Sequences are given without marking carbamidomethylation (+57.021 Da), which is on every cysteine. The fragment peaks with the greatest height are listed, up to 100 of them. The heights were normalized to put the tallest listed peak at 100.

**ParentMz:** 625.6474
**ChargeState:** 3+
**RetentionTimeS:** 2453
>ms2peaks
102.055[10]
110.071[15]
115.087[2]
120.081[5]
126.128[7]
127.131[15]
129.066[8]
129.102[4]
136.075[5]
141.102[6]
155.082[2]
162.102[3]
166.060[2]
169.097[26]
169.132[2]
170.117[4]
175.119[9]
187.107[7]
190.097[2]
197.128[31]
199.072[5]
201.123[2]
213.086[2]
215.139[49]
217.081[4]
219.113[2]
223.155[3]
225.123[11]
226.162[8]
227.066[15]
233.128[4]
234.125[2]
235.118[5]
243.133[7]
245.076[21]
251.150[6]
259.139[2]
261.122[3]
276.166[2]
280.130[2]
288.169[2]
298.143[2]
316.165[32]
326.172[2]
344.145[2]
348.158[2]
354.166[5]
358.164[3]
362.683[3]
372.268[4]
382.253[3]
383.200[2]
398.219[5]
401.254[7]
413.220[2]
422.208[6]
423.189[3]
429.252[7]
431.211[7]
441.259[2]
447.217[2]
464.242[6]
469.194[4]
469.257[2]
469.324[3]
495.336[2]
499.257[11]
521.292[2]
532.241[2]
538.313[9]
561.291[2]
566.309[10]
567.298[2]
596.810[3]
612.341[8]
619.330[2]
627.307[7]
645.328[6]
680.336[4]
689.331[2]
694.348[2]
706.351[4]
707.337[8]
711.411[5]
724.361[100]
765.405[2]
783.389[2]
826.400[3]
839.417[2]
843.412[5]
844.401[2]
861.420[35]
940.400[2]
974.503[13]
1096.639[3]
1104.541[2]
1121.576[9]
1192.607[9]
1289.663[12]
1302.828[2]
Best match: EIEDVPAFLHPYSTTR
Reliability: very high, 99%
Modified residues: none | Molecular formula: C85H127N21O27 | Explained intensity: 75% | Cleavages seen: 11 of 15 | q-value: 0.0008 | From protein: TIR domain-containing protein (KCV87_11985, A0AA45LAI1) | Protein's organism: Actinosynnema pretiosum | Precursor neutral mass: 1873.920 Da | Stretches of unproven order: E1-I2, E3-V5, S13-T14
Ions assigned: 724.36 is y_6 | 215.14 is a_2 | 861.42 is y_7 | 316.17 is internal PAF | 197.13 is internal VP | 169.10 is internal PA | 245.08 is internal ED | 110.07 is imm(H) | 227.07 is internal ED-H2O | 974.50 is y_8 | 1289.66 is y_11 | 225.12 is b_2-H2O | 102.06 is a_1 | 566.31 is internal PAFLH | 1192.61 is y_10 | 1121.58 is y_9 | 175.12 is y_1 | 707.34 is y_6-NH3 | 243.13 is b_2 | 431.21 is y_7²⁺ | 627.31 is y_5 | 422.21 is y_7-H2O²⁺ | 645.33 is y_11²⁺ | 251.15 is internal LH | 464.24 is y_4 | 141.10 is internal PA-CO | 120.08 is imm(F) | 354.17 is b_3-H2O | 235.12 is internal HP | 843.41 is y_7-H2O | 398.22 is internal FLH | 136.08 is imm(Y) | 217.08 is internal ED-CO | 233.13 is internal PY-CO | 469.19 is b_4-H2O | 706.35 is b_12²⁺ | 223.16 is internal LH-CO | 362.68 is y_6²⁺ | 596.81 is y_10²⁺ | 261.12 is internal PY | 344.15 is internal EDV | 844.40 is y_7-NH3 | 259.14 is y_2-NH3 | 219.11 is internal AF | 469.26 is internal AFLH | 447.22 is y_4-NH3 | 169.13 is internal VP-CO | 276.17 is y_2 | 561.29 is y_9²⁺ | 1104.54 is y_9-NH3

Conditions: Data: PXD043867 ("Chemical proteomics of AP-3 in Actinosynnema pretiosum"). Organism(s): Actinosynnema pretiosum. The study asks which proteins of the ansamitocin P-3 (AP-3) producer Actinosynnema pretiosum bind its own product. Cell lysates were photo-crosslinked with an AP-3-derived diazirine-alkyne probe (QG-YNE) or a control probe lacking AP-3 (dead-YNE), enriched on streptavidin, and compared by TMT 2-plex in three assays with different UV exposure times. For digestion, trypsin was used. The spectra come from Orbitrap Fusion Lumos, and fragmentation was by HCD.